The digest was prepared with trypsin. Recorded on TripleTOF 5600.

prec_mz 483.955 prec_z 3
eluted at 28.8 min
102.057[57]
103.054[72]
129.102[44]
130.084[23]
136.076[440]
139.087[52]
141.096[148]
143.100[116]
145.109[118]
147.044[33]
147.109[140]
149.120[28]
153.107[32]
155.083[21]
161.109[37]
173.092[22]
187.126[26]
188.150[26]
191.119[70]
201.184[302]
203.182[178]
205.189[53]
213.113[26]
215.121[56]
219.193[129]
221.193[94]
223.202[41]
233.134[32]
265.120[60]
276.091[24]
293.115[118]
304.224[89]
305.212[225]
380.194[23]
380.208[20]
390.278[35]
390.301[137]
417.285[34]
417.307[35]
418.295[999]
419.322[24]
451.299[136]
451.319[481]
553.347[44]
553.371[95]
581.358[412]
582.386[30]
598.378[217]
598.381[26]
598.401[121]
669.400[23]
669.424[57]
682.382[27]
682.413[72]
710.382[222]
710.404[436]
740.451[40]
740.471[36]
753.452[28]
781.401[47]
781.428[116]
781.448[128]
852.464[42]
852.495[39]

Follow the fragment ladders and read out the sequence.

Precursor (3+) at m/z 483.955: neutral mass 1448.843 Da.

y ions read from the C-terminal end; the starting point is water plus a proton (19.018):
y1 451.319: +432.301 = K(+304.21)
y2 598.381: +147.062 = F
y3 669.424: +71.043 = A
y4 740.471: +71.047 = A
Going from the last y ion to the whole peptide (MH+): 709.38 = an unassigned stretch

Here is the b series, read from the N-terminus and starting from a proton (1.007):
b1 418.295: +417.288 = L/I with the terminal +304.21
b2 581.358: +163.063 = Y
b3 710.404: +129.046 = E
b4 781.448: +71.044 = A
What remains between the final b ion and the whole peptide (MH+, less water)? 650.39 = an unassigned stretch

With a calculated mass of 1448.849 Da, [iTRAQ8plex]-IYEAAFK[iTRAQ8plex] is the matched peptide. The masses do not tell L from I, so that choice is not read from the ladders.

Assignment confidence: almost certain
Fragment annotation:
  451.319 y1 +K[iTRAQ8plex]
  598.381 y2 +F
  669.424 y3 +A
  740.471 y4 +A
  418.295 b1 +[iTRAQ8plex]-I
  581.358 b2 +Y
  710.404 b3 +E
  781.448 b4 +A
  852.464 b5 +A
  390.301 a1
  553.371 a2
  682.413 a3
  753.452 a4
  265.120 internal YE-CO
  293.115 internal YE
  102.057 immonium E
  136.076 immonium Y
  305.212 whole tag